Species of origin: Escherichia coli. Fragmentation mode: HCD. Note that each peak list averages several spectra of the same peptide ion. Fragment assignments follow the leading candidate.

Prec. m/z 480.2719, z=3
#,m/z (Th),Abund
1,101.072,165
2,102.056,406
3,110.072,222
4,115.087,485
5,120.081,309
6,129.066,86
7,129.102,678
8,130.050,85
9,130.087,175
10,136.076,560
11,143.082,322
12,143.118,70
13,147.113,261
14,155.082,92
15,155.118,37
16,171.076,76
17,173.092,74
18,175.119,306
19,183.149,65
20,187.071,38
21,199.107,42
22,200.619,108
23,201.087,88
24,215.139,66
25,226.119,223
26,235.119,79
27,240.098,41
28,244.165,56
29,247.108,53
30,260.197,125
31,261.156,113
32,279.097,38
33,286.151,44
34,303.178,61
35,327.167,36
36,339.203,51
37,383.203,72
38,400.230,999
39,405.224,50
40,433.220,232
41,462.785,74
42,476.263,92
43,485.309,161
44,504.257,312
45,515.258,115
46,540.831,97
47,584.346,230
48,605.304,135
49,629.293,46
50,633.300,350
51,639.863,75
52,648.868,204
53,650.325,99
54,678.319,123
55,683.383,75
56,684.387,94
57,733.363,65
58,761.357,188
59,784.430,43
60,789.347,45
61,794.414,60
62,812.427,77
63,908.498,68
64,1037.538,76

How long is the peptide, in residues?
14 residues long.

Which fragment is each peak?
m/z 147.11: y_1 +K
m/z 260.20: y_2 +L
m/z 485.31: y_4 +PQ
m/z 462.79: y_8²⁺
m/z 540.83: y_10²⁺ +GV
m/z 584.35: y_11²⁺ +S
m/z 648.87: y_12²⁺ +E
m/z 684.39: y_13²⁺ +A
m/z 143.08: b_2 +AA
m/z 129.10: y_1-H2O
m/z 130.09: y_1-NH3
m/z 639.86: y_12-H2O²⁺
m/z 115.09: a_2
m/z 339.20: int PQL
m/z 400.23: int GVSR
m/z 101.07: imm Q
m/z 102.06: imm E

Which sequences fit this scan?
AAESGVSRPVPQLK - confident